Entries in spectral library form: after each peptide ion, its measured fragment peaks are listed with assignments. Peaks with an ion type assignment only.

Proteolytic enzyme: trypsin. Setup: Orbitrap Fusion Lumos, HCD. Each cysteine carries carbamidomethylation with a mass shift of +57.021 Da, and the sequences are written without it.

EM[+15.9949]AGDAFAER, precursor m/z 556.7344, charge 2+
1. ion 120.080: 119 "imm F"
2. ion 158.092: 163 "y1-NH3"
3. ion 175.118: 1263 "y1"
4. ion 191.084: 224 "int. M[+15.9949]A-CO"
5. ion 213.086: 1117 "b2-CH4SO"
6. ion 219.079: 155 "int. M[+15.9949]A"
7. ion 219.111: 138 "int. AF"
8. ion 244.092: 608 "int. AGD"
9. ion 259.073: 5683 "b2-H2O"
10. ion 277.084: 978 "b2"
11. ion 284.122: 176 "b3-CH4SO"
12. ion 287.133: 186 "y2-NH3"
13. ion 297.154: 113 "y5++"
14. ion 304.160: 799 "y2"
15. ion 315.129: 379 "int. AGDA"
16. ion 330.110: 1795 "b3-H2O"
17. ion 348.120: 200 "b3"
18. ion 358.170: 330 "y3-NH3"
19. ion 375.197: 2207 "y3"
20. ion 387.131: 473 "b4-H2O"
21. ion 460.215: 341 "y9-CH4SO++"
22. ion 492.212: 149 "y9++"
23. ion 502.158: 1346 "b5-H2O"
24. ion 505.238: 197 "y4-NH3"
25. ion 522.264: 3027 "y4"
26. ion 524.736: 275 "p-CH4SO++"
27. ion 573.194: 337 "b6-H2O"
28. ion 593.301: 5493 "y5"
29. ion 708.327: 2551 "y6"
30. ion 747.337: 345 "y7-H2O"
31. ion 765.348: 6118 "y7"
32. ion 818.374: 441 "y8-H2O"
33. ion 836.384: 9999 "y8"
Reliability: secure, 99%

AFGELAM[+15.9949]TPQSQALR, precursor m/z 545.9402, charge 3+
1. ion 159.075: 200 "int. GE-CO"
2. ion 175.118: 819 "y1"
3. ion 185.127: 490 "int. LA"
4. ion 187.070: 733 "int. GE"
5. ion 191.117: 7118 "a2"
6. ion 198.122: 214 "int. PQ-CO"
7. ion 216.097: 229 "int. QS"
8. ion 219.078: 379 "int. AM[+15.9949]"
9. ion 219.111: 1769 "b2"
10. ion 226.117: 995 "int. PQ"
11. ion 249.089: 323 "int. M[+15.9949]T"
12. ion 276.133: 671 "b3"
13. ion 288.201: 519 "y2"
14. ion 300.154: 2075 "int. GEL"
15. ion 313.149: 641 "int. PQS"
16. ion 320.126: 580 "int. AM[+15.9949]T"
17. ion 334.137: 572 "int. FGE"
18. ion 342.692: 316 "y6-H2O++"
19. ion 359.238: 1869 "y3"
20. ion 371.190: 487 "int. GELA"
21. ion 377.178: 346 "a4"
22. ion 391.217: 482 "y7-H2O++"
23. ion 391.711: 505 "y7-NH3++"
24. ion 400.222: 3069 "y7++"
25. ion 405.174: 311 "b4"
26. ion 441.740: 814 "y8-H2O++"
27. ion 447.221: 348 "int. FGEL"
28. ion 473.237: 291 "y13+++"
29. ion 487.296: 1283 "y4"
30. ion 490.263: 258 "a5"
31. ion 515.259: 1111 "y9-H2O++"
32. ion 518.258: 600 "b5"
33. ion 550.775: 407 "y10-H2O++"
34. ion 551.277: 541 "y10-H2O++ M+1"
35. ion 574.327: 6103 "y5"
36. ion 589.295: 934 "b6"
37. ion 607.318: 779 "y11-H2O++"
38. ion 685.358: 1086 "y6-NH3"
39. ion 700.353: 405 "y13-H2O++"
40. ion 702.386: 2263 "y6"
41. ion 781.426: 574 "y7-H2O"
42. ion 782.414: 788 "y7-NH3"
43. ion 799.437: 9999 "y7"
44. ion 819.370: 294 "b8-H2O"
45. ion 882.478: 405 "y8-H2O"
46. ion 900.483: 2934 "y8"
47. ion 983.521: 751 "y9-CH4SO"
48. ion 1029.505: 681 "y9-H2O"
49. ion 1047.521: 839 "y9"
50. ion 1054.552: 440 "y10-CH4SO"
51. ion 1100.544: 353 "y10-H2O"
52. ion 1118.554: 614 "y10"
Reliability: secure, 99%

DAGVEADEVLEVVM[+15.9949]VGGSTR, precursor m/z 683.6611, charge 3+
1. ion 159.075: 1250 "a2"
2. ion 175.118: 600 "y1"
3. ion 187.070: 1711 "b2"
4. ion 201.122: 380 "int. VE-CO"
5. ion 215.138: 311 "int. LE-CO"
6. ion 219.115: 684 "int. VM[+15.9949]-CO"
7. ion 229.117: 530 "int. VE"
8. ion 243.132: 1150 "int. LE"
9. ion 244.091: 4658 "b3"
10. ion 245.075: 911 "int. DE"
11. ion 247.109: 622 "int. VM[+15.9949]"
12. ion 276.165: 275 "y2"
13. ion 286.138: 242 "int. GVE"
14. ion 298.102: 467 "int. EAD-H2O"
15. ion 315.165: 1778 "a4"
16. ion 316.112: 1041 "int. EAD"
17. ion 330.175: 287 "y7-CH4SO++"
18. ion 342.200: 620 "int. EVL"
19. ion 343.159: 1592 "b4"
20. ion 344.143: 1042 "int. DEV"
21. ion 346.177: 541 "int. VVM[+15.9949]"
22. ion 357.174: 315 "int. AGVE"
23. ion 362.174: 494 "y7++"
24. ion 363.197: 360 "y3"
25. ion 411.708: 454 "y8++"
26. ion 415.180: 667 "int. VEAD"
27. ion 420.218: 1701 "y4"
28. ion 441.267: 241 "int. VLEV"
29. ion 444.207: 371 "a5"
30. ion 445.154: 779 "int. EADE"
31. ion 454.190: 352 "b5-H2O"
32. ion 459.229: 221 "y5-H2O"
33. ion 460.212: 300 "y5-NH3"
34. ion 472.201: 1012 "b5"
35. ion 475.218: 209 "int. EVVM[+15.9949]"
36. ion 477.239: 9999 "y5"
37. ion 525.226: 258 "b6-H2O"
38. ion 543.238: 587 "b6"
39. ion 559.280: 257 "y6-NH3"
40. ion 576.307: 6513 "y6"
41. ion 658.262: 325 "b7"
42. ion 659.343: 3816 "y7-CH4SO"
43. ion 723.340: 6313 "y7"
44. ion 758.410: 3161 "y8-CH4SO"
45. ion 769.296: 602 "b8-H2O"
46. ion 787.305: 1462 "b8"
47. ion 822.408: 4506 "y8"
48. ion 857.478: 1629 "y9-CH4SO"
49. ion 868.362: 554 "b9-H2O"
50. ion 886.373: 2053 "b9"
51. ion 921.475: 2086 "y9"
52. ion 981.446: 421 "b10-H2O"
53. ion 986.518: 1924 "y10-CH4SO"
54. ion 999.457: 1247 "b10"
55. ion 1032.506: 258 "y10-H2O"
56. ion 1050.517: 3330 "y10"
57. ion 1099.602: 1247 "y11-CH4SO"
58. ion 1110.487: 391 "b11-H2O"
59. ion 1128.497: 2142 "b11"
60. ion 1163.600: 2257 "y11"
61. ion 1198.672: 292 "y12-CH4SO"
62. ion 1209.551: 255 "b12-H2O"
63. ion 1227.566: 866 "b12"
64. ion 1262.668: 265 "y12"
65. ion 1263.670: 298 "y12 M+1"
Reliability: secure, 99%

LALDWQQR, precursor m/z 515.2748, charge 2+
1. ion 157.133: 4428 "a2"
2. ion 158.091: 111 "y1-NH3"
3. ion 159.091: 590 "imm W"
4. ion 175.118: 868 "y1"
5. ion 185.127: 4182 "b2"
6. ion 201.122: 409 "int. LD-CO"
7. ion 229.117: 641 "int. LD"
8. ion 274.117: 124 "int. DW-CO"
9. ion 286.149: 472 "y2-NH3"
10. ion 298.211: 229 "b3"
11. ion 300.154: 360 "int. ALD"
12. ion 300.646: 404 "y4-NH3++"
13. ion 302.112: 217 "int. DW"
14. ion 303.176: 1050 "y2"
15. ion 309.159: 406 "y4++"
16. ion 315.143: 258 "int. WQ"
17. ion 413.236: 315 "b4"
18. ion 414.208: 515 "y3-NH3"
19. ion 415.197: 203 "int. LDW"
20. ion 423.214: 298 "y6++"
21. ion 430.169: 108 "int. DWQ"
22. ion 431.234: 2018 "y3"
23. ion 486.233: 127 "int. ALDW"
24. ion 543.253: 107 "int. LDWQ"
25. ion 600.285: 540 "y4-NH3"
26. ion 617.312: 8793 "y4"
27. ion 714.327: 208 "y5-H2O"
28. ion 715.312: 584 "y5-NH3"
29. ion 732.337: 9999 "y5"
30. ion 827.410: 129 "y6-H2O"
31. ion 828.395: 415 "y6-NH3"
32. ion 845.420: 9735 "y6"
33. ion 899.433: 224 "y7-NH3"
34. ion 916.457: 5351 "y7"
Reliability: secure, 99%